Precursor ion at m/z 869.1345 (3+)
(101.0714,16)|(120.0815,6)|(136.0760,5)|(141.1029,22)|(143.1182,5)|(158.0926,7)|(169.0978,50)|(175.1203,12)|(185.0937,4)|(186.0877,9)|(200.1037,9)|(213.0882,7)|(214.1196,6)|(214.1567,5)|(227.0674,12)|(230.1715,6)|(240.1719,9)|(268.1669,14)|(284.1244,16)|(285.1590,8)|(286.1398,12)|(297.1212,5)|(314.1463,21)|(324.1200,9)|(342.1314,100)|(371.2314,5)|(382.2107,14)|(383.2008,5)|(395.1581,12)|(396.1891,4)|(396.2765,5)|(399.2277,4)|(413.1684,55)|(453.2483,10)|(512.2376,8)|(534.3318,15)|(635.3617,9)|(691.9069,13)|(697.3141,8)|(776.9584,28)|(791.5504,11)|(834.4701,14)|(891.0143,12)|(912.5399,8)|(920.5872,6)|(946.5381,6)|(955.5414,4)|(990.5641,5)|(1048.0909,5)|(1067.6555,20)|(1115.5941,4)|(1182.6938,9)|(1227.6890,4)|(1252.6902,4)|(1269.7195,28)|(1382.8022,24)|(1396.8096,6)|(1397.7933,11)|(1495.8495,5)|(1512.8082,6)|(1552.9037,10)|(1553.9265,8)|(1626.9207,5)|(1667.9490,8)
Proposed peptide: [Acetyl]-SDPAVNAQLDGIISDFEALK[TMTpro]R
Est. probability: 99%
Modifications: acetylation on the N-terminus and a TMTpro tag on K20
Chemical formula: C108[13C]7H186N28[15N]2O38
Intensity explained: 86%
Bond coverage: 15 of 20
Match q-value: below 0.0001
Species: Mus musculus
Neutral mass: 2604.382 Da
Stretches of unproven order: S1-P3, G11-I12, A18-K20
Assigned peaks:
342.1314  b_3
413.1684  b_4
169.0978  int. PA
776.9584  y_11^2
1269.7195  y_8
1382.8022  y_9
141.1029  int. PA-28
314.1463  int. NAQ
1067.6555  y_6
101.0714  immonium Q
284.1244  int. DPA
534.3318  y_6^2
268.1669  int. PAV
382.2107  int. PAVN
834.4701  y_12^2
691.9069  y_9^2
175.1203  y_1
395.1581  b_4-18
227.0674  b_2-18
891.0143  y_13^2
286.1398  int. LDG
791.5504  y_4
453.2483  int. PAVNA
1552.9037  y_11
1182.6938  y_7
635.3617  y_8^2
200.1037  int. AQ
324.1200  b_3-18
186.0877  int. NA
697.3141  b_7
285.1590  int. AVN
512.2376  b_5
1667.9490  y_12
158.0926  y_1-17
213.0882  int. DP
946.5381  y_14-17^2
920.5872  y_5
214.1196  int. VN
120.0815  immonium F
396.2765  y_4^2
371.2314  int. GIIS
990.5641  y_15^2
1252.6902  y_8-17
399.2277  int. LDGI
185.0937  int. DP-28

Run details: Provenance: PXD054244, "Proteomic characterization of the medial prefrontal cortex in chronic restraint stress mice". organism=Mus musculus. Sample details: material: medial prefrontal cortex. Protein cleavage by trypsin. MS/MS acquired on Orbitrap Fusion Lumos.